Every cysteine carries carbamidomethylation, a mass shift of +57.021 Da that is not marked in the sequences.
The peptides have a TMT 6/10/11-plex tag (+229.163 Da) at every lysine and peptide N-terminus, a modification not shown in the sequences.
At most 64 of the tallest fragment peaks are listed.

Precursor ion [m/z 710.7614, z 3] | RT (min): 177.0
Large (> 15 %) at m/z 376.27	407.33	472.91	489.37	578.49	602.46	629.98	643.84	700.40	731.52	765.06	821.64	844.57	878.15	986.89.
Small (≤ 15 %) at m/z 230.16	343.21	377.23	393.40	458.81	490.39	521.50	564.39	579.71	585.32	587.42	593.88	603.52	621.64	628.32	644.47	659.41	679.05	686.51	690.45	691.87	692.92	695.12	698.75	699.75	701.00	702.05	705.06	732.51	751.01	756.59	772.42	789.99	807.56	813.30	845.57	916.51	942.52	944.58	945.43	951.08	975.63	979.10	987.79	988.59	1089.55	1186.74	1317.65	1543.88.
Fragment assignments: 376.27 = y1 | 489.37 = y2 | 602.46 = y3 | 731.52 = y4 | 844.57 = y5 | 975.63 = y6 | 1089.55 = y7 | 1186.74 = y8 | 593.88 = y8²⁺ | 1317.65 = y9 | 659.41 = y9²⁺ | 1543.88 = y11 | 772.42 = y11²⁺ | 587.42 = b1 | 407.33 = b3²⁺ | 944.58 = b4 | 472.91 = b4²⁺ | 521.50 = b5²⁺ | 578.49 = b6²⁺ | 643.84 = b7²⁺ | 700.40 = b8²⁺ | 765.06 = b9²⁺ | 821.64 = b10²⁺ | 878.15 = b11²⁺ | 377.23 = y1 13C | 490.39 = y2 13C | 603.52 = y3 13C | 732.51 = y4 13C | 845.57 = y5 13C | 945.43 = b4 13C
Top hit: KPEMPNMLEILK, probability 99%
Mods: only the fixed ones
Chemical formula: C88[13C]12H171N18[15N]3O24S2
Precursor error: +2.9 ppm
Share of listed intensity explained: 74%
Backbone bonds with an ion: 10 of 11
Species: Homo sapiens
Order not shown by the fragments: P2-E3

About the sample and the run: Derived from Homo sapiens. Experimental condition: run type: fraction series; strain: Jurkat; material: cells; health: T-cell acute lymphoblastic leukemia cell line; time: 4 hours; tmt channels: vehicle (DMSO) x3, ALV1 1 µM, ALV2 1 µM; fraction: 3. Proteolysis: trypsin. Fragment spectra were generated by CID and measured on Orbitrap Fusion Lumos. The fragment scans are low resolution (about ±0.5 m/z).